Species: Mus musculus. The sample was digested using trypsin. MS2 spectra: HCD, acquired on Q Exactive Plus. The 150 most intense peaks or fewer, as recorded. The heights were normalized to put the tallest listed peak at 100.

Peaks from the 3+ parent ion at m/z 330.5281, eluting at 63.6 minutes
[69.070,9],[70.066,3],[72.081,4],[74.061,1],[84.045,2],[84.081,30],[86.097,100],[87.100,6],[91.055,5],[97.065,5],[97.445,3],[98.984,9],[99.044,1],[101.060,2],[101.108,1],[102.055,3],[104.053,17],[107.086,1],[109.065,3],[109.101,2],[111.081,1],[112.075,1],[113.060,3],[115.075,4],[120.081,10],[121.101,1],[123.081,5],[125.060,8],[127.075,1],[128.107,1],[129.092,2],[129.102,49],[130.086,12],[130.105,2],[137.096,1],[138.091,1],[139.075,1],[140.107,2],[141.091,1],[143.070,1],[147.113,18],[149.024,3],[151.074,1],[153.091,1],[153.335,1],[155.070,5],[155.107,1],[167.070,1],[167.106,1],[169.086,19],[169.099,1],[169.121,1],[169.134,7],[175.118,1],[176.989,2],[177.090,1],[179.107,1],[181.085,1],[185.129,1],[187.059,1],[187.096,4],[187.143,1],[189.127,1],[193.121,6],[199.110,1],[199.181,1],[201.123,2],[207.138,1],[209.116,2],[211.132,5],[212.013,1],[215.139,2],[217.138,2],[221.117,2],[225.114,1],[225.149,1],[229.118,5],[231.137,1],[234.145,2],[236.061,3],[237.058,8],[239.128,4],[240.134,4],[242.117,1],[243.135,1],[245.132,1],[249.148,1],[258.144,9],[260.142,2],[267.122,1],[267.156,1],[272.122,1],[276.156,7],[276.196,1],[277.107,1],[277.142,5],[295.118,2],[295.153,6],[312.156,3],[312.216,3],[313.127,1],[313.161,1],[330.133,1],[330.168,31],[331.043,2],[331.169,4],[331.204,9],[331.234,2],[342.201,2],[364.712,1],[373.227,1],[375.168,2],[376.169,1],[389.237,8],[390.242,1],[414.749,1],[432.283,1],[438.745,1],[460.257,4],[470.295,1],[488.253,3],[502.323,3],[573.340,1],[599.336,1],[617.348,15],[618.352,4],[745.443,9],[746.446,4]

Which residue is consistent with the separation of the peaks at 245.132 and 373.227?
The match is lysine (K): gap 128.095, residue mass 128.095.

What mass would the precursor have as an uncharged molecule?
From (m/z − 1.00728) × 3 we get 988.562 Da.

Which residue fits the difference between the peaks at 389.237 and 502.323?
It works out to 113.086, which fits leucine or isoleucine (L/I) (residue mass 113.084).

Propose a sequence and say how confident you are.
IMKDILEK
Confidence: confident, 99%
Not ruled out: none in contention

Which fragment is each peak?
Imm-L/I	86.097
y1-H2O	129.102
Imm-K-NH3	84.081
y1	147.113
Imm-M	104.053
y5	617.348
y1-NH3	130.086
y2-H2O	258.144
y6	745.443
y3	389.237
y2	276.156
Imm-L/I iso1	87.100
internal DI	229.118
y5 iso1	618.352
a4	460.257
y6 iso1	746.446
y4	502.323
Imm-E	102.055
b4	488.253
a2	217.138
y1-H2O iso1	130.105
Imm-E-H2O	84.045
internal LE-CO	215.139
internal DI-CO	201.123
internal DIL	342.201
internal MKD	375.168
internal MK	260.142
y7^2	438.745
internal LE	243.135
y1^2	74.061
y6-NH3^2	364.712
y5-H2O	599.336
b3	373.227
y3 iso1	390.242
internal KDIL	470.295
b2	245.132
internal MKD iso1	376.169
Imm-K	101.108